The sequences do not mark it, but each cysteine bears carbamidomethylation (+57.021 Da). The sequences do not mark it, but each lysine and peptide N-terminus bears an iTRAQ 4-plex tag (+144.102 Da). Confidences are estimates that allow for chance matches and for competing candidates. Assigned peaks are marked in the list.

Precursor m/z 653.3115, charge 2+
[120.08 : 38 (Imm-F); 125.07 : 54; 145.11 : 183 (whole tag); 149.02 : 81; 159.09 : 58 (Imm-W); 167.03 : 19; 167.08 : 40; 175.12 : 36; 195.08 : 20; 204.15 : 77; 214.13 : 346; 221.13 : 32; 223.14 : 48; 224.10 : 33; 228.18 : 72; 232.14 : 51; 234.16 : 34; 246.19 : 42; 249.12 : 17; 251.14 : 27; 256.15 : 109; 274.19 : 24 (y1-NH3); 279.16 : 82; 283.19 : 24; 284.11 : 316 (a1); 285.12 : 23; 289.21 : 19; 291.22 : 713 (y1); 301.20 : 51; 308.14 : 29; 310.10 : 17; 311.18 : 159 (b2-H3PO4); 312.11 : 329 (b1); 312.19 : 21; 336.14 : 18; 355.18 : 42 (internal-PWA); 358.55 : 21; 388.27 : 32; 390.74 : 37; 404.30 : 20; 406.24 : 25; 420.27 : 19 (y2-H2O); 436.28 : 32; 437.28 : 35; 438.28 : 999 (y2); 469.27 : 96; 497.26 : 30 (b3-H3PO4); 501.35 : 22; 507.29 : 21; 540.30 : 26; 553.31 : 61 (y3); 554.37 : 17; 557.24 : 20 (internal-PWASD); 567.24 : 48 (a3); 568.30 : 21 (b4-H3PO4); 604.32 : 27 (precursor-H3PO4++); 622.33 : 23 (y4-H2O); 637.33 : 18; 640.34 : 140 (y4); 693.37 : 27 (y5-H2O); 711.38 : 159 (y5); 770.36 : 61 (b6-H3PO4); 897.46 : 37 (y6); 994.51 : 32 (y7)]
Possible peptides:
1. S(+79.97)PWASDFK [99%]
Modifications: phosphorylation on S1 | Formula: C52[13C]6H85N12[15N]2O18P | Theoretical neutral mass: 1304.6046 Da | Mass error: +3.0 ppm | Explained intensity: 66% | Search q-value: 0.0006 | From protein: Microtubule-associated protein 1A (MAP1A, P78559) | Protein's organism: Homo sapiens | Order taken from the database: none

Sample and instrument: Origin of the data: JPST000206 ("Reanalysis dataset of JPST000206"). Taxon: Homo sapiens. Sample details: strain: HCT116; material: cells; extract: IMAC phosphopeptide enrichment; itraq mix: metastatic clone (116, 117) and non-metastatic parent clone (114, 115). Proteins were digested with trypsin. What were the spectra measured on? LTQ Orbitrap Velos.